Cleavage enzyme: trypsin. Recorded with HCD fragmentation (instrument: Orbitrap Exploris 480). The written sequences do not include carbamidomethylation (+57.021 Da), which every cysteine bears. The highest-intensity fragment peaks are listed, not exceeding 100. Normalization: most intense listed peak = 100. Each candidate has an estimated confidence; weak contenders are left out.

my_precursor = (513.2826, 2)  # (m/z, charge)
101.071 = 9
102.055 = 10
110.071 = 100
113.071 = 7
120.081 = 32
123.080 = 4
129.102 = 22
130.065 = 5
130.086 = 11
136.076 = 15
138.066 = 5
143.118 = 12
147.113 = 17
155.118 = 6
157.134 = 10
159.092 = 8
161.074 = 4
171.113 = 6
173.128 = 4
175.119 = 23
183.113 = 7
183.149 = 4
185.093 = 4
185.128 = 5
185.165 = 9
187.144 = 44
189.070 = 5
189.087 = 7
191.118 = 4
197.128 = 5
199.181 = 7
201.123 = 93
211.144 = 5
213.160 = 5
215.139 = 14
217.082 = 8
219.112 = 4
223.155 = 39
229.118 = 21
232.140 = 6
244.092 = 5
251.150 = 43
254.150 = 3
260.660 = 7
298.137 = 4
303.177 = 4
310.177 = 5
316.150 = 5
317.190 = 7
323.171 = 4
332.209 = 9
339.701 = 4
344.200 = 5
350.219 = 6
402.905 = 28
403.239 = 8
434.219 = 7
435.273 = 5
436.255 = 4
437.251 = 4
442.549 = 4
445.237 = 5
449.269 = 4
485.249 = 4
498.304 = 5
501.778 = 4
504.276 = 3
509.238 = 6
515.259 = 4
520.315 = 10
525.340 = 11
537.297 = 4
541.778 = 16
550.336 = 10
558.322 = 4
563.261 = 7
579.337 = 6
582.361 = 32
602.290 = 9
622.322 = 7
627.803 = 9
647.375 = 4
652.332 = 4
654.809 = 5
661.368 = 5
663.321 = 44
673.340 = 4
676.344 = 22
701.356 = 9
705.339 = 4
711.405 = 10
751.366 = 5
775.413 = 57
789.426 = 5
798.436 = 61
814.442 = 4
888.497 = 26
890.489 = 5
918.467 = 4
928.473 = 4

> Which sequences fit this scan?
HLVLEMGAR [almost certain, 99%]

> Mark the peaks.
102.055 -> Imm-E | 110.071 -> Imm-H | 175.119 -> y1 | 223.155 -> a2 | 251.150 -> b2 | 303.177 -> y3 | 332.209 -> b3-H2O | 350.219 -> b3 | 434.219 -> y4 | 504.276 -> parent-H2O²⁺ | 563.261 -> y5 | 676.344 -> y6 | 775.413 -> y7 | 888.497 -> y8

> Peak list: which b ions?
b2 and b3.